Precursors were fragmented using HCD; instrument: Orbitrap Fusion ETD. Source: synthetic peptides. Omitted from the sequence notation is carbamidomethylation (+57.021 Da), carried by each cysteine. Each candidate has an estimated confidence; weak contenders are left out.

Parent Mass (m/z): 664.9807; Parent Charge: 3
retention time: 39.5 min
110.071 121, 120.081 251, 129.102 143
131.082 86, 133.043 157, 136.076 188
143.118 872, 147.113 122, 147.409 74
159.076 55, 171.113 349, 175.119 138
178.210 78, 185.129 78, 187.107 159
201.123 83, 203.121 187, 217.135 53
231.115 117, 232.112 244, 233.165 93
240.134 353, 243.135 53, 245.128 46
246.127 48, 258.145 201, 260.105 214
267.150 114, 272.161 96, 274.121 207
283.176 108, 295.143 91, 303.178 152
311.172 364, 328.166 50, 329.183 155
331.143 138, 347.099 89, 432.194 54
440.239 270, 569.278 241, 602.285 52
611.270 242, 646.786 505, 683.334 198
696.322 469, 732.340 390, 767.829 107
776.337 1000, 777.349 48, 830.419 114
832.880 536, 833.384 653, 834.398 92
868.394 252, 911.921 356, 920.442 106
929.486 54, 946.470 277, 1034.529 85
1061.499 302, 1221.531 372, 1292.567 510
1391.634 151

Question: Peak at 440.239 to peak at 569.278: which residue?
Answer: Taking the difference yields 129.039, in agreement with glutamate (E), residue mass 129.043.

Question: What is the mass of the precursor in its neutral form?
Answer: 1991.920 Da, the result of (m/z minus 1.00728) times 3.

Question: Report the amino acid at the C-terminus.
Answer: Residue: arginine (R).

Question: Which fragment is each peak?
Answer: 175.12: y1 +R, 303.18: y2 +Q, 440.24: y3 +H, 569.28: y4 +E, 732.34: y5 +Y, 833.38: y6 +T, 946.47: y7 +L, 1061.50: y8 +D, 1221.53: y9 +C, 611.27: y9²⁺, 1292.57: y10 +A, 646.79: y10²⁺, 1391.63: y11 +V, 696.32: y11²⁺, 776.34: y12²⁺ +C, 832.88: y13²⁺ +L, 868.39: y14²⁺ +A, 911.92: y15²⁺ +S, 171.11: b2 +LG, 258.15: b3 +S, 329.18: b4 +A, 767.83: y12-NH3²⁺, 240.13: b3-H2O, 311.17: b4-H2O, 143.12: a2, 131.08: SA-CO internal, 159.08: SA internal, 185.13: AL internal, 232.11: CV-CO internal, 246.13: LC-CO internal, 260.11: CV internal, 272.16: SAL internal, 274.12: LC internal, 331.14: CVA internal, 347.10: ACD internal, 432.19: SALC internal, 110.07: imm H, 133.04: imm C(cam), 136.08: imm Y, 834.40: y6 13C

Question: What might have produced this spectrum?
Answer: LGSALCVACDLTYEHQR
P(correct): 99%

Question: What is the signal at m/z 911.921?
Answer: The peak at m/z 911.921 comes from y15²⁺, that is, the last 15 residues (SALCVACDLTYEHQR), charge 2+.

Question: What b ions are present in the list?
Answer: b2, b3 and b4.

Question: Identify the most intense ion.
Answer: m/z 776.337 is identified as y12²⁺, representing the last 12 residues (CVACDLTYEHQR), charge 2+.

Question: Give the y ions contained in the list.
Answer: y1, y2, y3, y4, y5, y6, y7, y8, y9, y10, y11, y12, y13, y14 and y15.